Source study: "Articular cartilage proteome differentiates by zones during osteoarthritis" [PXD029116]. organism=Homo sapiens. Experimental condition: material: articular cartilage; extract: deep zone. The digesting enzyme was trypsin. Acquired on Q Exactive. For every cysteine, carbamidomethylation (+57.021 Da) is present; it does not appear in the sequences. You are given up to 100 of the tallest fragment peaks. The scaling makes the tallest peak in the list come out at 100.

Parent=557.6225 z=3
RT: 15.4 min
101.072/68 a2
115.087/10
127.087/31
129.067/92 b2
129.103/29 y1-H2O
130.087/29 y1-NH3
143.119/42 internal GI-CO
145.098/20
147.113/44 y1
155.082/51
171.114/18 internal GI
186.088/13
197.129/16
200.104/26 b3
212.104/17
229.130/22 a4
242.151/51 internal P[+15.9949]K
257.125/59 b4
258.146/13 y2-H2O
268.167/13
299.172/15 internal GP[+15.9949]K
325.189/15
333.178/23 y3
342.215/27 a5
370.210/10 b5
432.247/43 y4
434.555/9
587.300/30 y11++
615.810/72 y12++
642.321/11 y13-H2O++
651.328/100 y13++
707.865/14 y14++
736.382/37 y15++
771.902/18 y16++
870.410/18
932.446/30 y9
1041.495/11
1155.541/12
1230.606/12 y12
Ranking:
1) GAAGIAGP[+15.9949]KGDRGDVGEK | 75%
Neutral mass: 1669.846 Da